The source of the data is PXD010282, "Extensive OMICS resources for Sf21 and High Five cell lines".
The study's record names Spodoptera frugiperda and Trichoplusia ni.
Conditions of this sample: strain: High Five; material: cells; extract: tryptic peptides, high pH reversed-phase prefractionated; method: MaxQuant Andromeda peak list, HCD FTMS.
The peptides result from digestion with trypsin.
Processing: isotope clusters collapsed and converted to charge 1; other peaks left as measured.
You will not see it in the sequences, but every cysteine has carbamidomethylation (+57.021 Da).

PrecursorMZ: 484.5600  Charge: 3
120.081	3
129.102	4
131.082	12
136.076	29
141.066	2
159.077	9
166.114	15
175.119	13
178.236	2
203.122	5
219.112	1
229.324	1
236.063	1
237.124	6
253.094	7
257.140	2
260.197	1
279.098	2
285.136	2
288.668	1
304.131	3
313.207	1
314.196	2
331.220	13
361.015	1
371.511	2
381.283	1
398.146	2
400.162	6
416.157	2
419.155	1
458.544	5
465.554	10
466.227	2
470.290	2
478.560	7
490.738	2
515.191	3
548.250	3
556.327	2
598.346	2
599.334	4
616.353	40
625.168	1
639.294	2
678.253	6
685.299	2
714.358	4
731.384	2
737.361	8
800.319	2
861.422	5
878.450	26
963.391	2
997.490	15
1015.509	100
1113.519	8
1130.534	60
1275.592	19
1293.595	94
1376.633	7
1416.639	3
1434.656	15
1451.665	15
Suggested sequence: GTYDHFDGLDRR
How sure: very high
Close rivals: none found
Modifications: none
Formula: C62H90N20O21
Precursor error: -0.5 ppm
Intensity explained: 86%
Cleavages seen: 9 of 11
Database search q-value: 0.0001
Precursor neutral mass: 1450.658 Da
Peak labels:
120.081	3 [immonium F]
129.102	4 [?]
131.082	12 [a2]
136.076	29 [immonium Y]
141.066	2 [b2-H2O]
159.077	9 [b2]
166.114	15 [y2 2+]
175.119	13 [y1]
178.236	2 [?]
203.122	5 [?]
219.112	1 [?]
229.324	1 [?]
236.063	1 [?]
237.124	6 [?]
253.094	7 [internal-DH]
257.140	2 [internal-HF-CO]
260.197	1 [?]
279.098	2 [internal-YD]
285.136	2 [internal-HF]
288.668	1 [?]
304.131	3 [b3-H2O]
313.207	1 [y2-H2O]
314.196	2 [y2-NH3]
331.220	13 [y2]
361.015	1 [?]
371.511	2 [?]
381.283	1 [?]
398.146	2 [?]
400.162	6 [internal-DHF]
416.157	2 [internal-YDH]
419.155	1 [b4-H2O]
458.544	5 [?]
465.554	10 [y11 3+]
466.227	2 [?]
470.290	2 [?]
478.560	7 [precursor-H2O 3+]
490.738	2 [?]
515.191	3 [internal-DHFD]
548.250	3 [?]
556.327	2 [?]
598.346	2 [y5-H2O]
599.334	4 [?]
616.353	40 [y5]
625.168	1 [?]
639.294	2 [?]
678.253	6 [?]
685.299	2 [?]
714.358	4 [y6-NH3]
731.384	2 [y6]
737.361	8 [?]
800.319	2 [?]
861.422	5 [y7-NH3]
878.450	26 [y7]
963.391	2 [?]
997.490	15 [y8-H2O]
1015.509	100 [y8]
1113.519	8 [y9-NH3]
1130.534	60 [y9]
1275.592	19 [y10-H2O]
1293.595	94 [y10]
1376.633	7 [y11-H2O]
1416.639	3 [?]
1434.656	15 [?]
1451.665	15 [precursor]